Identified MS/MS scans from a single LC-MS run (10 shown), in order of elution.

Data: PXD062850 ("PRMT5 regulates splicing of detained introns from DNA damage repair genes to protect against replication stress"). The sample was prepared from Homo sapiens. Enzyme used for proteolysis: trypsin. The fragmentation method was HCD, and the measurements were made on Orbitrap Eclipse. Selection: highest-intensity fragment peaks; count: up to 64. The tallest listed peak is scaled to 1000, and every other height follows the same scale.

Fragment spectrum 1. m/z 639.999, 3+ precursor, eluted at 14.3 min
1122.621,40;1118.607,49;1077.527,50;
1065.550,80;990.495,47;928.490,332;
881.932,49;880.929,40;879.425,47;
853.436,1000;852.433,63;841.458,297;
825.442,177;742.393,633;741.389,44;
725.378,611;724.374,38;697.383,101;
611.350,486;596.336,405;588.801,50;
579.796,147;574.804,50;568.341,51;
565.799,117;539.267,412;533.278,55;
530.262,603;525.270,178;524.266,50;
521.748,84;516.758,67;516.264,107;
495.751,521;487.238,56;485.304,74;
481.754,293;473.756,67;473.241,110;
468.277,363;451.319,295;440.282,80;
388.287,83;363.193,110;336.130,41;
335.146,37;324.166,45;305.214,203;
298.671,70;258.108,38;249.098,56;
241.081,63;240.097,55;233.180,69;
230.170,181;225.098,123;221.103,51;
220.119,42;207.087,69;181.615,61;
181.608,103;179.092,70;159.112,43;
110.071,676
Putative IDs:
1. (+304.21)-YQEQHSVMC(+57.02)K(+304.21) (very high, 99%)
Intensity explained: 76%
Backbone bonds with an ion: 9 of 9
Fragment matches:
1122.621,40 unassigned;1118.607,49 unassigned;1077.527,50 b6;
1065.550,80 y6;990.495,47 b5;928.490,332 y5;
881.932,49 unassigned;880.929,40 unassigned;879.425,47 unassigned;
853.436,1000 b4;852.433,63 unassigned;841.458,297 y4;
825.442,177 a4;742.393,633 y3;741.389,44 unassigned;
725.378,611 b3;724.374,38 y3-H2O;697.383,101 a3;
611.350,486 y2;596.336,405 b2;588.801,50 b7²⁺;
579.796,147 b7-H2O²⁺;574.804,50 unassigned;568.341,51 a2;
565.799,117 unassigned;539.267,412 b6²⁺;533.278,55 y6²⁺;
530.262,603 b6-H2O²⁺;525.270,178 unassigned;524.266,50 unassigned;
521.748,84 unassigned;516.758,67 unassigned;516.264,107 unassigned;
495.751,521 b5²⁺;487.238,56 b5-NH3²⁺;485.304,74 unassigned;
481.754,293 unassigned;473.756,67 unassigned;473.241,110 unassigned;
468.277,363 b1;451.319,295 y1;440.282,80 a1;
388.287,83 unassigned;363.193,110 unassigned;336.130,41 unassigned;
335.146,37 unassigned;324.166,45 int. HSV;305.214,203 cleaved tag;
298.671,70 unassigned;258.108,38 int. QE;249.098,56 unassigned;
241.081,63 unassigned;240.097,55 int. QE-H2O;233.180,69 unassigned;
230.170,181 unassigned;225.098,123 int. HS;221.103,51 unassigned;
220.119,42 unassigned;207.087,69 int. HS-H2O;181.615,61 unassigned;
181.608,103 unassigned;179.092,70 unassigned;159.112,43 unassigned;
110.071,676 Imm-H

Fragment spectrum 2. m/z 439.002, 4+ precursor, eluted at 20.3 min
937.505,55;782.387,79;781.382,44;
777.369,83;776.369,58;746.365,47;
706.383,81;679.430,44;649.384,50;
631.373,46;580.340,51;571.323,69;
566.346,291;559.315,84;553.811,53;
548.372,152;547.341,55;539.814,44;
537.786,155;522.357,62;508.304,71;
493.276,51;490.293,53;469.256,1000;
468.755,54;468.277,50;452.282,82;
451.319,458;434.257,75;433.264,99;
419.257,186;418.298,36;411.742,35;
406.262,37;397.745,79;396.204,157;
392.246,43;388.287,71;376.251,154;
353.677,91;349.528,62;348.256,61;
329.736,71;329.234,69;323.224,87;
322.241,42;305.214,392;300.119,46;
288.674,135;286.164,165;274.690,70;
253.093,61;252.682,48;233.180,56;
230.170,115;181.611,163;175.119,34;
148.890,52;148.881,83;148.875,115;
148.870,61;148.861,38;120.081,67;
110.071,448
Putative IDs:
1. (+304.21)-RDFVDHLDK(+304.21) (very high, 99%)
Intensity explained: 47%
Backbone bonds with an ion: 6 of 8
Fragment matches:
937.505,55 b5;782.387,79 unassigned;781.382,44 unassigned;
777.369,83 unassigned;776.369,58 unassigned;746.365,47 unassigned;
706.383,81 b3-NH3;679.430,44 y3;649.384,50 unassigned;
631.373,46 unassigned;580.340,51 unassigned;571.323,69 unassigned;
566.346,291 y2;559.315,84 b2-NH3;553.811,53 unassigned;
548.372,152 unassigned;547.341,55 unassigned;539.814,44 unassigned;
537.786,155 b6²⁺;522.357,62 unassigned;508.304,71 unassigned;
493.276,51 unassigned;490.293,53 unassigned;469.256,1000 b5²⁺;
468.755,54 unassigned;468.277,50 unassigned;452.282,82 unassigned;
451.319,458 y1;434.257,75 unassigned;433.264,99 unassigned;
419.257,186 unassigned;418.298,36 unassigned;411.742,35 b4²⁺;
406.262,37 unassigned;397.745,79 unassigned;396.204,157 unassigned;
392.246,43 unassigned;388.287,71 unassigned;376.251,154 unassigned;
353.677,91 unassigned;349.528,62 unassigned;348.256,61 unassigned;
329.736,71 unassigned;329.234,69 unassigned;323.224,87 unassigned;
322.241,42 unassigned;305.214,392 cleaved tag;300.119,46 unassigned;
288.674,135 b2²⁺;286.164,165 unassigned;274.690,70 unassigned;
253.093,61 int. DH;252.682,48 unassigned;233.180,56 unassigned;
230.170,115 unassigned;181.611,163 unassigned;175.119,34 unassigned;
148.890,52 unassigned;148.881,83 unassigned;148.875,115 unassigned;
148.870,61 unassigned;148.861,38 unassigned;120.081,67 Imm-F;
110.071,448 Imm-H

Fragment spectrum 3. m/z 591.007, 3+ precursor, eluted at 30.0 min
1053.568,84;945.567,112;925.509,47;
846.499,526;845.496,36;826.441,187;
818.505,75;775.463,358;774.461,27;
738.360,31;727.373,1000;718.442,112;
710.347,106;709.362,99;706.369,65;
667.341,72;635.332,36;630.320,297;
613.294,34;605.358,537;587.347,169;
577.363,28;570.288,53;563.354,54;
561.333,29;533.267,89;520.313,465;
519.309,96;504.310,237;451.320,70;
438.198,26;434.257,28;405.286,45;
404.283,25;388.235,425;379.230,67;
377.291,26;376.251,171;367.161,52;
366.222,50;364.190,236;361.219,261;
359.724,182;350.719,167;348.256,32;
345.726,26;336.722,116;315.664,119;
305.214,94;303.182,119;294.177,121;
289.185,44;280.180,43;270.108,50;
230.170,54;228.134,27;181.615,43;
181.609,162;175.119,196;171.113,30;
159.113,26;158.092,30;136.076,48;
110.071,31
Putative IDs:
1. (+304.21)-VEEIAASK(+304.21)C(+57.02)R (high, 85%)
Intensity explained: 15%
Backbone bonds with an ion: 4 of 9
Fragment matches:
1053.568,84 unassigned;945.567,112 unassigned;925.509,47 y5;
846.499,526 b5;845.496,36 unassigned;826.441,187 unassigned;
818.505,75 unassigned;775.463,358 b4;774.461,27 unassigned;
738.360,31 unassigned;727.373,1000 unassigned;718.442,112 unassigned;
710.347,106 unassigned;709.362,99 unassigned;706.369,65 unassigned;
667.341,72 unassigned;635.332,36 unassigned;630.320,297 unassigned;
613.294,34 unassigned;605.358,537 unassigned;587.347,169 unassigned;
577.363,28 unassigned;570.288,53 unassigned;563.354,54 unassigned;
561.333,29 unassigned;533.267,89 unassigned;520.313,465 unassigned;
519.309,96 unassigned;504.310,237 unassigned;451.320,70 unassigned;
438.198,26 unassigned;434.257,28 unassigned;405.286,45 unassigned;
404.283,25 b1;388.235,425 unassigned;379.230,67 unassigned;
377.291,26 unassigned;376.251,171 unassigned;367.161,52 unassigned;
366.222,50 unassigned;364.190,236 unassigned;361.219,261 unassigned;
359.724,182 unassigned;350.719,167 unassigned;348.256,32 unassigned;
345.726,26 unassigned;336.722,116 unassigned;315.664,119 unassigned;
305.214,94 cleaved tag;303.182,119 unassigned;294.177,121 unassigned;
289.185,44 unassigned;280.180,43 unassigned;270.108,50 unassigned;
230.170,54 unassigned;228.134,27 unassigned;181.615,43 unassigned;
181.609,162 unassigned;175.119,196 y1;171.113,30 unassigned;
159.113,26 unassigned;158.092,30 y1-NH3;136.076,48 unassigned;
110.071,31 unassigned

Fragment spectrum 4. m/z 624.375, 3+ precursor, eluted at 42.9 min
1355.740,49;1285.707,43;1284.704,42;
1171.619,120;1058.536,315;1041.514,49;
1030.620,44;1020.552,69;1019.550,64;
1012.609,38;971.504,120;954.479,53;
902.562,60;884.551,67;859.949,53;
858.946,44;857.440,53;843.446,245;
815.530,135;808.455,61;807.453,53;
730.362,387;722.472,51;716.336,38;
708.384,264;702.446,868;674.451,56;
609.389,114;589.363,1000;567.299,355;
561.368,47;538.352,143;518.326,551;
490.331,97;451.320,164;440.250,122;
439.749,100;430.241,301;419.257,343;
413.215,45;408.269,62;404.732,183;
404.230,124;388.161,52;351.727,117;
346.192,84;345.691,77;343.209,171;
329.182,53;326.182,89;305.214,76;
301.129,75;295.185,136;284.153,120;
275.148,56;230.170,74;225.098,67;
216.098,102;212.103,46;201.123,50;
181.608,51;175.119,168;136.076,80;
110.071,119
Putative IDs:
1. (+304.21)-STSQVAASLLASK(+304.21) (high, 90%)
Intensity explained: 10%
Backbone bonds with an ion: 6 of 12
Fragment matches:
1355.740,49 unassigned;1285.707,43 unassigned;1284.704,42 unassigned;
1171.619,120 unassigned;1058.536,315 unassigned;1041.514,49 unassigned;
1030.620,44 unassigned;1020.552,69 unassigned;1019.550,64 unassigned;
1012.609,38 unassigned;971.504,120 unassigned;954.479,53 unassigned;
902.562,60 unassigned;884.551,67 unassigned;859.949,53 unassigned;
858.946,44 unassigned;857.440,53 unassigned;843.446,245 unassigned;
815.530,135 unassigned;808.455,61 unassigned;807.453,53 b5;
730.362,387 unassigned;722.472,51 y4;716.336,38 unassigned;
708.384,264 b4;702.446,868 unassigned;674.451,56 unassigned;
609.389,114 y3;589.363,1000 unassigned;567.299,355 unassigned;
561.368,47 unassigned;538.352,143 y2;518.326,551 unassigned;
490.331,97 unassigned;451.320,164 y1;440.250,122 unassigned;
439.749,100 unassigned;430.241,301 unassigned;419.257,343 unassigned;
413.215,45 unassigned;408.269,62 unassigned;404.732,183 unassigned;
404.230,124 unassigned;388.161,52 unassigned;351.727,117 unassigned;
346.192,84 unassigned;345.691,77 unassigned;343.209,171 unassigned;
329.182,53 unassigned;326.182,89 unassigned;305.214,76 cleaved tag;
301.129,75 unassigned;295.185,136 unassigned;284.153,120 unassigned;
275.148,56 unassigned;230.170,74 unassigned;225.098,67 unassigned;
216.098,102 unassigned;212.103,46 unassigned;201.123,50 unassigned;
181.608,51 unassigned;175.119,168 unassigned;136.076,80 unassigned;
110.071,119 unassigned
Looks chimeric with: (+304.21)-NVALLSQLYHSPAR, 3+, precursor 625.03. Ions: 175.12 is y1 | 343.21 is y3 | 430.24 is y4 | 518.33 is b2 | 567.30 is y5 | 589.36 is b3 | 702.45 is b4 | 730.36 is y6 | 815.53 is b5 | 843.45 is y7 | 902.56 is b6 | 971.50 is y8 | 1030.62 is b7 | 1058.54 is y9 | 1171.62 is y10 | 1284.70 is y11 | 1355.74 is y12

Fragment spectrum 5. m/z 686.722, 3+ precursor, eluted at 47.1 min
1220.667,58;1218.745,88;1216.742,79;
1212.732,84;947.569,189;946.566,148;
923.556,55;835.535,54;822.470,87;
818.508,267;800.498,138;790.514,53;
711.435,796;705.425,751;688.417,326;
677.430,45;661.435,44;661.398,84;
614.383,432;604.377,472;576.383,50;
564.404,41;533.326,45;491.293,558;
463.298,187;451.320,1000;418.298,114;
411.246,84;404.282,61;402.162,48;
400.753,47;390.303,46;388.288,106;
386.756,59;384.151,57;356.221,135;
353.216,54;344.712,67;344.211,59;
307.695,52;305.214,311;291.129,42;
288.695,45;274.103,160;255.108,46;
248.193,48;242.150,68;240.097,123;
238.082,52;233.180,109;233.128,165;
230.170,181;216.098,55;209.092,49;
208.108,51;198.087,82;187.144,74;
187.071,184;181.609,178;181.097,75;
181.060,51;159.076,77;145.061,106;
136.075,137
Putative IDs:
1. (+304.21)-WLTIQSGEQPYK(+304.21) (very high, 99%)
Intensity explained: 67%
Backbone bonds with an ion: 8 of 11
Fragment matches:
1220.667,58 unassigned;1218.745,88 unassigned;1216.742,79 unassigned;
1212.732,84 unassigned;947.569,189 unassigned;946.566,148 b5;
923.556,55 unassigned;835.535,54 unassigned;822.470,87 y4-NH3;
818.508,267 b4;800.498,138 b4-H2O;790.514,53 a4;
711.435,796 y3;705.425,751 b3;688.417,326 unassigned;
677.430,45 a3;661.435,44 unassigned;661.398,84 unassigned;
614.383,432 y2;604.377,472 b2;576.383,50 a2;
564.404,41 unassigned;533.326,45 unassigned;491.293,558 b1;
463.298,187 a1;451.320,1000 y1;418.298,114 unassigned;
411.246,84 unassigned;404.282,61 unassigned;402.162,48 int. QSGE;
400.753,47 unassigned;390.303,46 unassigned;388.288,106 unassigned;
386.756,59 unassigned;384.151,57 unassigned;356.221,135 y3²⁺;
353.216,54 unassigned;344.712,67 unassigned;344.211,59 unassigned;
307.695,52 y2²⁺;305.214,311 cleaved tag;291.129,42 unassigned;
288.695,45 unassigned;274.103,160 int. SGE;255.108,46 unassigned;
248.193,48 unassigned;242.150,68 int. IQ;240.097,123 unassigned;
238.082,52 unassigned;233.180,109 unassigned;233.128,165 unassigned;
230.170,181 unassigned;216.098,55 int. QS;209.092,49 unassigned;
208.108,51 unassigned;198.087,82 int. QS-H2O;187.144,74 unassigned;
187.071,184 int. GE;181.609,178 unassigned;181.097,75 unassigned;
181.060,51 unassigned;159.076,77 int. GE-CO;145.061,106 int. SG;
136.075,137 Imm-Y

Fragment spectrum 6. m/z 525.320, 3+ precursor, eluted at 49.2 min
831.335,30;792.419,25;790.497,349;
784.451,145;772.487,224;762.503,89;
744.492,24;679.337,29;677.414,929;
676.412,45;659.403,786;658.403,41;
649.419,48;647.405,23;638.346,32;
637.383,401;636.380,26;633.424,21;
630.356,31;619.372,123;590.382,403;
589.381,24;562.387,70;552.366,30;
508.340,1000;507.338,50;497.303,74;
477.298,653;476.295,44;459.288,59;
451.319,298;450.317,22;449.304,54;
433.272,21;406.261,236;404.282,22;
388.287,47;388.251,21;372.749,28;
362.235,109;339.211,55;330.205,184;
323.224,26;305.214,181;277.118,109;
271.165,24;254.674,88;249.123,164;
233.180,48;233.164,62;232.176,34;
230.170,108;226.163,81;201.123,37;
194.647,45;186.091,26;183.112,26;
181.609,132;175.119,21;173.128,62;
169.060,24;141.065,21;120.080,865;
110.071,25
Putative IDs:
1. (+304.21)-TAISLFEGK(+304.21) (very high, 99%)
Intensity explained: 82%
Backbone bonds with an ion: 8 of 8
Fragment matches:
831.335,30 unassigned;792.419,25 unassigned;790.497,349 b5;
784.451,145 y4;772.487,224 b5-H2O;762.503,89 a5;
744.492,24 unassigned;679.337,29 unassigned;677.414,929 b4;
676.412,45 unassigned;659.403,786 b4-H2O;658.403,41 unassigned;
649.419,48 a4;647.405,23 unassigned;638.346,32 unassigned;
637.383,401 y3;636.380,26 unassigned;633.424,21 unassigned;
630.356,31 unassigned;619.372,123 y3-H2O;590.382,403 b3;
589.381,24 unassigned;562.387,70 a3;552.366,30 unassigned;
508.340,1000 y2;507.338,50 unassigned;497.303,74 unassigned;
477.298,653 b2;476.295,44 unassigned;459.288,59 b2-H2O;
451.319,298 y1;450.317,22 unassigned;449.304,54 a2;
433.272,21 unassigned;406.261,236 b1;404.282,22 unassigned;
388.287,47 unassigned;388.251,21 unassigned;372.749,28 unassigned;
362.235,109 unassigned;339.211,55 unassigned;330.205,184 unassigned;
323.224,26 unassigned;305.214,181 cleaved tag;277.118,109 int. FE;
271.165,24 unassigned;254.674,88 y2²⁺;249.123,164 int. FE-CO;
233.180,48 unassigned;233.164,62 unassigned;232.176,34 unassigned;
230.170,108 unassigned;226.163,81 y1²⁺;201.123,37 int. IS;
194.647,45 unassigned;186.091,26 unassigned;183.112,26 int. IS-H2O;
181.609,132 unassigned;175.119,21 unassigned;173.128,62 int. IS-CO;
169.060,24 unassigned;141.065,21 unassigned;120.080,865 Imm-F;
110.071,25 unassigned

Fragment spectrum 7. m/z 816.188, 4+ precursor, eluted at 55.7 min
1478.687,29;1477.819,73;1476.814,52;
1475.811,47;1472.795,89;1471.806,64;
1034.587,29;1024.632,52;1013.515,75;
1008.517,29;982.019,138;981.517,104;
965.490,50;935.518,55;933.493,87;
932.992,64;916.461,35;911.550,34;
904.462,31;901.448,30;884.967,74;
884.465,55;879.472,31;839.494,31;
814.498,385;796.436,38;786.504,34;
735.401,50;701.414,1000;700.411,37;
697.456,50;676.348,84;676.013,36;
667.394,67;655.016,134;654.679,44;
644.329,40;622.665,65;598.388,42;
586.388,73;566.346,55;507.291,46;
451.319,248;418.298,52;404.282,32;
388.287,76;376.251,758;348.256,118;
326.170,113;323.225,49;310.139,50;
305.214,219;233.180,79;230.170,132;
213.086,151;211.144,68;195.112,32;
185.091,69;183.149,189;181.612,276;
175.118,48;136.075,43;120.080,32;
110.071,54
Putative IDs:
1. (+304.21)-APLDIPIPDPPPK(+304.21)DDEM(+15.99)ETDK(+304.21) (very high, 99%)
Intensity explained: 68%
Backbone bonds with an ion: 12 of 20
Fragment matches:
1478.687,29 unassigned;1477.819,73 unassigned;1476.814,52 unassigned;
1475.811,47 unassigned;1472.795,89 unassigned;1471.806,64 unassigned;
1034.587,29 unassigned;1024.632,52 b7;1013.515,75 y12²⁺;
1008.517,29 y6-CH4SO;982.019,138 y12-CH4SO²⁺ 13C;981.517,104 y12-CH4SO²⁺;
965.490,50 unassigned;935.518,55 unassigned;933.493,87 unassigned;
932.992,64 unassigned;916.461,35 y10²⁺;911.550,34 b6;
904.462,31 unassigned;901.448,30 unassigned;884.967,74 y10-CH4SO²⁺ 13C;
884.465,55 y10-CH4SO²⁺;879.472,31 y5-CH4SO;839.494,31 int. PPPK(+304.21)D;
814.498,385 b5;796.436,38 y4;786.504,34 a5;
735.401,50 unassigned;701.414,1000 b4;700.411,37 unassigned;
697.456,50 unassigned;676.348,84 y12³⁺ 13C;676.013,36 y12³⁺;
667.394,67 y3;655.016,134 unassigned;654.679,44 unassigned;
644.329,40 unassigned;622.665,65 unassigned;598.388,42 unassigned;
586.388,73 b3;566.346,55 y2;507.291,46 unassigned;
451.319,248 y1;418.298,52 unassigned;404.282,32 unassigned;
388.287,76 unassigned;376.251,758 b1;348.256,118 a1;
326.170,113 int. PLD;323.225,49 unassigned;310.139,50 int. PDP;
305.214,219 cleaved tag;233.180,79 unassigned;230.170,132 unassigned;
213.086,151 int. PD;211.144,68 int. PL;195.112,32 int. PP;
185.091,69 int. PD-CO;183.149,189 int. PL-CO;181.612,276 unassigned;
175.118,48 unassigned;136.075,43 unassigned;120.080,32 unassigned;
110.071,54 unassigned

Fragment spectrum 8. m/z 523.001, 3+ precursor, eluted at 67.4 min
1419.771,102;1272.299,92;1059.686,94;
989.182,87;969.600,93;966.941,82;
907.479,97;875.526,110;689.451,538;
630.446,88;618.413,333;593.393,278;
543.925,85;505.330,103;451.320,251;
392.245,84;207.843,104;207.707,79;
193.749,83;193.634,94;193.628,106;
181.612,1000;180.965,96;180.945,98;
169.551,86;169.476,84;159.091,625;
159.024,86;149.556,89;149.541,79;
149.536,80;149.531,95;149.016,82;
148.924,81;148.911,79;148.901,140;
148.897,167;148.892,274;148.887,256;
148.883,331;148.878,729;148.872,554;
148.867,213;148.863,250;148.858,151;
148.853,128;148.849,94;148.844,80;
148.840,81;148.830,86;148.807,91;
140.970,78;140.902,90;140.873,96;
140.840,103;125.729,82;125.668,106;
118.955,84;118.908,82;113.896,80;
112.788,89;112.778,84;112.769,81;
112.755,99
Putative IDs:
1. (+304.21)-SLLAWVAAK(+304.21) (very high, 99%)
Intensity explained: 22%
Backbone bonds with an ion: 7 of 8
Fragment matches:
1419.771,102 unassigned;1272.299,92 unassigned;1059.686,94 unassigned;
989.182,87 unassigned;969.600,93 unassigned;966.941,82 unassigned;
907.479,97 unassigned;875.526,110 b5;689.451,538 b4;
630.446,88 unassigned;618.413,333 b3;593.393,278 y3;
543.925,85 unassigned;505.330,103 b2;451.320,251 y1;
392.245,84 b1;207.843,104 unassigned;207.707,79 unassigned;
193.749,83 unassigned;193.634,94 unassigned;193.628,106 unassigned;
181.612,1000 unassigned;180.965,96 unassigned;180.945,98 unassigned;
169.551,86 unassigned;169.476,84 unassigned;159.091,625 Imm-W;
159.024,86 unassigned;149.556,89 unassigned;149.541,79 unassigned;
149.536,80 unassigned;149.531,95 unassigned;149.016,82 unassigned;
148.924,81 unassigned;148.911,79 unassigned;148.901,140 unassigned;
148.897,167 unassigned;148.892,274 unassigned;148.887,256 unassigned;
148.883,331 unassigned;148.878,729 unassigned;148.872,554 unassigned;
148.867,213 unassigned;148.863,250 unassigned;148.858,151 unassigned;
148.853,128 unassigned;148.849,94 unassigned;148.844,80 unassigned;
148.840,81 unassigned;148.830,86 unassigned;148.807,91 unassigned;
140.970,78 unassigned;140.902,90 unassigned;140.873,96 unassigned;
140.840,103 unassigned;125.729,82 unassigned;125.668,106 unassigned;
118.955,84 unassigned;118.908,82 unassigned;113.896,80 unassigned;
112.788,89 unassigned;112.778,84 unassigned;112.769,81 unassigned;
112.755,99 unassigned

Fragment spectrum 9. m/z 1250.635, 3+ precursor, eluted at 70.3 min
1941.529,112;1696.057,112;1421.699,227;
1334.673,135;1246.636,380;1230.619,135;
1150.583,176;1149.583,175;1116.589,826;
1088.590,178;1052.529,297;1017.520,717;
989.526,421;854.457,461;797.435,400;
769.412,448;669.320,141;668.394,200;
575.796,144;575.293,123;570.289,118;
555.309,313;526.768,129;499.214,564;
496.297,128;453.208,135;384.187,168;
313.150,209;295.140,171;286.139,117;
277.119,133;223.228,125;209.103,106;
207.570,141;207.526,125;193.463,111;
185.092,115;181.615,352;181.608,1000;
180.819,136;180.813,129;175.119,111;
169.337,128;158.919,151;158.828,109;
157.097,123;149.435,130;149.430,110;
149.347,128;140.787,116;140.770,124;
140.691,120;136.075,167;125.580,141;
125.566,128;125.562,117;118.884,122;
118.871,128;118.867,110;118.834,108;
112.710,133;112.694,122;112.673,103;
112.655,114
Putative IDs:
1. (+304.21)-SYIEGYVPSQADVAVFEAVSSPPPADLC(+57.02)HALR (high, 90%)
Intensity explained: 53%
Backbone bonds with an ion: 12 of 31
Fragment matches:
1941.529,112 unassigned;1696.057,112 unassigned;1421.699,227 unassigned;
1334.673,135 unassigned;1246.636,380 y11;1230.619,135 unassigned;
1150.583,176 y10 13C;1149.583,175 y10;1116.589,826 b7;
1088.590,178 a7;1052.529,297 y9;1017.520,717 b6;
989.526,421 a6;854.457,461 b5;797.435,400 b4;
769.412,448 y6;669.320,141 unassigned;668.394,200 b3;
575.796,144 y10²⁺ 13C;575.293,123 y10²⁺;570.289,118 unassigned;
555.309,313 b2;526.768,129 y9²⁺;499.214,564 int. PSQAD;
496.297,128 y4;453.208,135 unassigned;384.187,168 int. PSQA;
313.150,209 int. PSQ;295.140,171 int. PSQ-H2O;286.139,117 int. ADV;
277.119,133 unassigned;223.228,125 unassigned;209.103,106 unassigned;
207.570,141 unassigned;207.526,125 unassigned;193.463,111 unassigned;
185.092,115 unassigned;181.615,352 unassigned;181.608,1000 unassigned;
180.819,136 unassigned;180.813,129 unassigned;175.119,111 y1;
169.337,128 unassigned;158.919,151 unassigned;158.828,109 unassigned;
157.097,123 unassigned;149.435,130 unassigned;149.430,110 unassigned;
149.347,128 unassigned;140.787,116 unassigned;140.770,124 unassigned;
140.691,120 unassigned;136.075,167 Imm-Y;125.580,141 unassigned;
125.566,128 unassigned;125.562,117 unassigned;118.884,122 unassigned;
118.871,128 unassigned;118.867,110 unassigned;118.834,108 unassigned;
112.710,133 unassigned;112.694,122 unassigned;112.673,103 unassigned;
112.655,114 unassigned

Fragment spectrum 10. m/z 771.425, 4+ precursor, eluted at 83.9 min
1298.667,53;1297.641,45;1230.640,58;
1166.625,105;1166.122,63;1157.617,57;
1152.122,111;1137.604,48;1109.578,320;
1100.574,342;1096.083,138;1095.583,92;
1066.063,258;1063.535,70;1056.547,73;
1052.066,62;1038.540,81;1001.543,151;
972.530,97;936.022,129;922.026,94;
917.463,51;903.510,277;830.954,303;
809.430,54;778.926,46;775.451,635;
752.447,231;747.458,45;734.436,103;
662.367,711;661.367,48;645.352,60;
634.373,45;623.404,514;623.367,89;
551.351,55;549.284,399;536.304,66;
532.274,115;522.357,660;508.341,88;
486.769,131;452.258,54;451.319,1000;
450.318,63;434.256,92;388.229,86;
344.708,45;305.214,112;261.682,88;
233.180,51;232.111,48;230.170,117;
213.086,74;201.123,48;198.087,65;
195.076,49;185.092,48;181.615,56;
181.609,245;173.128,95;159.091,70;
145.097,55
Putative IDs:
1. (+304.21)-EDLIQC(+57.02)VTQLRPIMESLETAK(+304.21) (very high, 99%)
Intensity explained: 71%
Backbone bonds with an ion: 15 of 20
Fragment matches:
1298.667,53 unassigned;1297.641,45 unassigned;1230.640,58 b18²⁺;
1166.625,105 b17²⁺ 13C;1166.122,63 b17²⁺;1157.617,57 b17-NH3²⁺;
1152.122,111 unassigned;1137.604,48 unassigned;1109.578,320 b16²⁺;
1100.574,342 b16-H2O²⁺;1096.083,138 unassigned;1095.583,92 unassigned;
1066.063,258 b15²⁺;1063.535,70 b6;1056.547,73 unassigned;
1052.066,62 unassigned;1038.540,81 unassigned;1001.543,151 b14²⁺;
972.530,97 unassigned;936.022,129 b13²⁺;922.026,94 unassigned;
917.463,51 unassigned;903.510,277 b5;830.954,303 b11²⁺;
809.430,54 unassigned;778.926,46 unassigned;775.451,635 b4;
752.447,231 y4;747.458,45 a4;734.436,103 y4-H2O;
662.367,711 b3;661.367,48 unassigned;645.352,60 unassigned;
634.373,45 a3;623.404,514 y3;623.367,89 unassigned;
551.351,55 unassigned;549.284,399 b2;536.304,66 unassigned;
532.274,115 unassigned;522.357,660 y2;508.341,88 unassigned;
486.769,131 unassigned;452.258,54 unassigned;451.319,1000 y1;
450.318,63 unassigned;434.256,92 b1;388.229,86 unassigned;
344.708,45 unassigned;305.214,112 cleaved tag;261.682,88 y2²⁺;
233.180,51 unassigned;232.111,48 unassigned;230.170,117 unassigned;
213.086,74 unassigned;201.123,48 int. VT;198.087,65 unassigned;
195.076,49 unassigned;185.092,48 unassigned;181.615,56 unassigned;
181.609,245 unassigned;173.128,95 int. VT-CO;159.091,70 unassigned;
145.097,55 unassigned